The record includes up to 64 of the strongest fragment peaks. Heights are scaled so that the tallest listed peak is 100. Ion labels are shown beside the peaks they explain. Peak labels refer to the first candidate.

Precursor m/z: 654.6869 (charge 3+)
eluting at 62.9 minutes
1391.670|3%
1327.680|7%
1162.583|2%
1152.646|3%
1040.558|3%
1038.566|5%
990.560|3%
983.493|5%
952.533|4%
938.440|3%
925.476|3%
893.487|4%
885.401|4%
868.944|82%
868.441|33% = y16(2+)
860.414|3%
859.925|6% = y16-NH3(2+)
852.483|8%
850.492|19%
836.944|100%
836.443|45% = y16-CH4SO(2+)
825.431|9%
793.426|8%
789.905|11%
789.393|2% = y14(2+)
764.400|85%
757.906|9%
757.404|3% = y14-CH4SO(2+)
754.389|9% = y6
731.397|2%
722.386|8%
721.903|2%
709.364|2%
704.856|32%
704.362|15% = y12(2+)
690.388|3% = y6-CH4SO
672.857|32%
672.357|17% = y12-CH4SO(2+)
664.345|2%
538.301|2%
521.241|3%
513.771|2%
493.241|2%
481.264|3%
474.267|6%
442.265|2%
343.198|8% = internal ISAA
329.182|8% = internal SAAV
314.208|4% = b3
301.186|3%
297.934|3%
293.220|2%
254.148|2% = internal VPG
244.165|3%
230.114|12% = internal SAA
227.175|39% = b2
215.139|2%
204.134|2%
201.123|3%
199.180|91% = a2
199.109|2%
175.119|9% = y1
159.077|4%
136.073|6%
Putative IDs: {"IISAAVPGLDRDM(ox)LAFTR": "90%"}
Modified residues: oxidation on M13; Chemical formula: C86H144N24O26S; Calculated monoisotopic mass: 1961.0404 Da; Precursor error: -0.8 ppm; Intensity explained: 37%; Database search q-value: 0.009; From protein: chitinase (SMACR_07398, A0A8S8ZNH4); Measured neutral mass: 1961.039 Da; Residues whose order the peaks leave open: A5-V6, P7-D12, M13-T17

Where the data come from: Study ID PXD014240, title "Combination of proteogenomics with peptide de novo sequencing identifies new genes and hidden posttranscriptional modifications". organism=Sordaria macrospora. Conditions of this sample: strain: R19027 (wild type); genotype: wild type; genome: PRJNA391581; material: mycelium; time: 7 days; medium: BMM liquid medium; method: trypsin digestion, pH 8. The digesting enzyme was trypsin.